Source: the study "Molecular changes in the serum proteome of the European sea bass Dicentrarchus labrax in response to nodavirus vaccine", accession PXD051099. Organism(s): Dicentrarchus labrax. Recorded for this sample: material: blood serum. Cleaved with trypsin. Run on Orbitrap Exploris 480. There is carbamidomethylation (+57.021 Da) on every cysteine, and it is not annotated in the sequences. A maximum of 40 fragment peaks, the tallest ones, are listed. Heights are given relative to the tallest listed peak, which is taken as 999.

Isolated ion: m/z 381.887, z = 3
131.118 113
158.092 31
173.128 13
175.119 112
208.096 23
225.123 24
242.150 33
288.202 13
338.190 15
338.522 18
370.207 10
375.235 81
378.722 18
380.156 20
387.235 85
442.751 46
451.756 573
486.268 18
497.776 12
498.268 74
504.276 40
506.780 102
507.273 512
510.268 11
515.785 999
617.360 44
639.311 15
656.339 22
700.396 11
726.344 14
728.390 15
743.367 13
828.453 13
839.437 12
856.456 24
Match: LQERLESLR
Assignment confidence: very strong
Chemical formula: C48H86N16O16
Theoretical neutral mass: 1142.6408 Da
Share of listed intensity explained: 87%
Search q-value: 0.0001
From protein: Apolipoprotein A-I (LOC127362115, A0A8P4GDQ8)
Position in protein: 194-202
Precursor neutral mass: 1142.639 Da
Stretches of unproven order: none
Ions assigned:
158.09	y(1)-NH3
175.12	y(1)
225.12	b(2)-NH3
242.15	b(2)
288.20	y(2)
375.24	y(3)
378.72	y(6)-NH3(2+)
387.24	y(6)(2+)
442.75	y(7)-H2O(2+)
451.76	y(7)(2+)
486.27	y(4)-H2O
504.28	y(4)
506.78	y(8)-H2O(2+)
507.27	y(8)-NH3(2+)
510.27	b(4)-NH3
515.79	y(8)(2+)
617.36	y(5)
828.45	a(7)
856.46	b(7)